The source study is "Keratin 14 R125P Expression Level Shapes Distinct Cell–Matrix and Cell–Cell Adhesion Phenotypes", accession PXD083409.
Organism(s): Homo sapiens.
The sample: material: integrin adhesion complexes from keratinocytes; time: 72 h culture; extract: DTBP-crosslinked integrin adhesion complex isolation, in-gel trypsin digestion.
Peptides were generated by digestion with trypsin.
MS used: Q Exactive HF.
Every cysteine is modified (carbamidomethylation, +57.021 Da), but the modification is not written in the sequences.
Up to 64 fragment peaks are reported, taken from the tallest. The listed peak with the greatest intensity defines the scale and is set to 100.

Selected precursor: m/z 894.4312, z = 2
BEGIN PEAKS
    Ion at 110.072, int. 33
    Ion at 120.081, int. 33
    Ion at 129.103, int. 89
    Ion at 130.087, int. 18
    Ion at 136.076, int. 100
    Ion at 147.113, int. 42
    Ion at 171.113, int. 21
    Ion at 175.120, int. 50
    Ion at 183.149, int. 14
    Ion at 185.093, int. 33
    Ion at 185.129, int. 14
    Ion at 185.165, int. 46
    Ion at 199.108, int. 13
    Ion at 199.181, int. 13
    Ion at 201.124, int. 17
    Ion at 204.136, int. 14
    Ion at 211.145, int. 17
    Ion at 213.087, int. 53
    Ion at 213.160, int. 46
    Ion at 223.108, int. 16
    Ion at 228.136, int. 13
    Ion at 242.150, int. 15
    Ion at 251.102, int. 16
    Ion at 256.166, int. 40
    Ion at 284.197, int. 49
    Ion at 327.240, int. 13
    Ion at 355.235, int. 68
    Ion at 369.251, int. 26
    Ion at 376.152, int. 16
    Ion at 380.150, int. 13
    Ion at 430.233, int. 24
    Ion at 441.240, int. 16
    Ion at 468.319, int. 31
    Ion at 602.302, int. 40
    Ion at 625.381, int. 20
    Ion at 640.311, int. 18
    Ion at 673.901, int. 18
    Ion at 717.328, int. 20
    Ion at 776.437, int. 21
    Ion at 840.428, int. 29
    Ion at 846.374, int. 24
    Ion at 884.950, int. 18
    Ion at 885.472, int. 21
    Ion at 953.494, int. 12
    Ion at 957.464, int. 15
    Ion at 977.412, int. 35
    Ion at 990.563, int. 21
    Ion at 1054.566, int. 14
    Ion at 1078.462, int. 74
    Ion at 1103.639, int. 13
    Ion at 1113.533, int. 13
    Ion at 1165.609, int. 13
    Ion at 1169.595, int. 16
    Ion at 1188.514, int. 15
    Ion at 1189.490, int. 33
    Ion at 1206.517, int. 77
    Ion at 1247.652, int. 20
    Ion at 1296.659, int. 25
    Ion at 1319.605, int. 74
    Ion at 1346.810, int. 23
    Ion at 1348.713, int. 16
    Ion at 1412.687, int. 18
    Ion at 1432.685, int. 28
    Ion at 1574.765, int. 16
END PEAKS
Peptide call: DPYTEQTISLFQAM(ox)K (0.99)
Elemental formula: C79H122N18O27S; Theoretical neutral mass: 1786.8448 Da; Share of listed intensity explained: 29%; Bonds covered: 6 of 14; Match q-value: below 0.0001; From protein: Plectin (PLEC, Q15149); Protein positions: 3910-3924; Observed mass: 1786.848 Da
Marked peaks:
120.081 → imm(F)
129.103 → y1-H2O
130.087 → y1-NH3
136.076 → imm(Y)
147.113 → y1
185.093 → a2
213.087 → b2
376.152 → b3
430.233 → int(QTIS)
640.311 → y5
840.428 → y7
990.563 → y9-CH4SO
1054.566 → y9
1165.609 → y10-NH3
1348.713 → y12-CH4SO
1412.687 → y12